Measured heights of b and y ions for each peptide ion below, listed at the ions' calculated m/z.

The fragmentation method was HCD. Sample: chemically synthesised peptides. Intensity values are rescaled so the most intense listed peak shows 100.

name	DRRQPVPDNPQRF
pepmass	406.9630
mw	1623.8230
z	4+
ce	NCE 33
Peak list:
m/z 482.752, intensity 100, annotation b8^2
m/z 376.712, intensity 71, annotation b6^2
m/z 274.153, intensity 63, annotation y4^2
m/z 450.246, intensity 40, annotation y3
m/z 539.773, intensity 40, annotation b9^2
m/z 547.299, intensity 38, annotation y4
m/z 166.086, intensity 20, annotation y1
m/z 322.187, intensity 14, annotation y2
m/z 425.238, intensity 12, annotation b7^2
m/z 278.651, intensity 10, annotation b4^2
m/z 327.178, intensity 7, annotation b5^2
m/z 272.135, intensity 4, annotation b2
m/z 428.236, intensity 2, annotation b3
m/z 487.255, intensity 1, annotation b12^3
m/z 661.342, intensity 1, annotation y5
m/z 214.622, intensity 1, annotation b3^2
m/z 535.275, intensity 1, annotation y9^2

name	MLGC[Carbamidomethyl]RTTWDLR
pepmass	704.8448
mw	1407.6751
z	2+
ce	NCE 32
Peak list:
m/z 288.203, intensity 100, annotation y2
m/z 1121.487, intensity 65, annotation b9
m/z 175.119, intensity 11, annotation y1
m/z 791.405, intensity 3, annotation y6
m/z 245.132, intensity 3, annotation b2
m/z 1234.571, intensity 2, annotation b10
m/z 618.285, intensity 2, annotation b5
m/z 690.357, intensity 1, annotation y5
m/z 1006.460, intensity 1, annotation b8
m/z 403.230, intensity 1, annotation y3
m/z 820.380, intensity 1, annotation b7
m/z 589.309, intensity 1, annotation y4
m/z 302.153, intensity 1, annotation b3
m/z 561.247, intensity 1, annotation b9^2
m/z 719.333, intensity 1, annotation b6
m/z 582.783, intensity 1, annotation y9^2
m/z 639.325, intensity 1, annotation y10^2
m/z 554.272, intensity 1, annotation y8^2
m/z 462.184, intensity 1, annotation b4
m/z 474.257, intensity 1, annotation y7^2

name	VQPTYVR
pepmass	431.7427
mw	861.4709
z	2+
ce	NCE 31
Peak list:
m/z 635.351, intensity 100, annotation y5
m/z 228.134, intensity 19, annotation b2
m/z 318.179, intensity 16, annotation y5^2
m/z 175.119, intensity 11, annotation y1
m/z 538.298, intensity 9, annotation y4
m/z 437.251, intensity 3, annotation y3
m/z 274.187, intensity 2, annotation y2

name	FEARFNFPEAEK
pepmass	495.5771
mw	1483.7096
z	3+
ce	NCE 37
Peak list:
m/z 765.368, intensity 100, annotation b6
m/z 573.288, intensity 81, annotation y5
m/z 147.113, intensity 70, annotation y1
m/z 347.193, intensity 61, annotation y3
m/z 276.155, intensity 32, annotation y2
m/z 604.807, intensity 28, annotation y10^2
m/z 476.235, intensity 23, annotation y4
m/z 277.118, intensity 21, annotation b2
m/z 504.257, intensity 20, annotation b4
m/z 669.328, intensity 19, annotation y11^2
m/z 287.148, intensity 18, annotation y5^2
m/z 720.356, intensity 16, annotation y6
m/z 912.436, intensity 11, annotation b7
m/z 651.325, intensity 8, annotation b5
m/z 383.188, intensity 6, annotation b6^2
m/z 360.682, intensity 5, annotation y6^2
m/z 505.248, intensity 2, annotation b8^2
m/z 981.468, intensity 2, annotation y8